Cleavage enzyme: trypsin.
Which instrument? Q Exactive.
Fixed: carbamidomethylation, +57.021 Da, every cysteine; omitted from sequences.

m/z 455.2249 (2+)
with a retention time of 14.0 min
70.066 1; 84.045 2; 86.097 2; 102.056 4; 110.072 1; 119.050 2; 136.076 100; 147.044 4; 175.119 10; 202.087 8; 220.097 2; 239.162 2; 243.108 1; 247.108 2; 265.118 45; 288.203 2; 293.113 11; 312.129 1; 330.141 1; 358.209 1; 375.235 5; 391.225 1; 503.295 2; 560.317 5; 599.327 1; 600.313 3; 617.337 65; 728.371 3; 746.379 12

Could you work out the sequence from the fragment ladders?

The 2+ precursor at m/z 455.2249 corresponds to a neutral mass of 908.435 Da.

The y series is read from the C-terminus and starts from water plus a proton (19.018):
y1 175.119: +156.101 = R
y2 288.203: +113.084 = L/I
y3 375.235: +87.032 = S
y4 503.295: +128.060 = Q
y5 560.317: +57.022 = G
y6 617.337: +57.020 = G
y7 746.379: +129.042 = E
From the final y ion to the whole peptide (MH+): 163.06 = Y

Matched peptide: YEGGQSIR. Calculated mass: 908.435 Da. Caveat: nothing in these steps tells L from I.

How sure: secure, 99%
Labelled peaks: imm E-H2O = 84.045 | imm L/I = 86.097 | imm E = 102.056 | imm Y = 136.076 | y1 = 175.119 | int GGQ = 243.108 | a2 = 265.118 | y2 = 288.203 | b2 = 293.113 | int GGQS = 330.141 | y3-NH3 = 358.209 | y3 = 375.235 | y4 = 503.295 | y5 = 560.317 | y6-H2O = 599.327 | y6-NH3 = 600.313 | y6 = 617.337 | y7-H2O = 728.371 | y7 = 746.379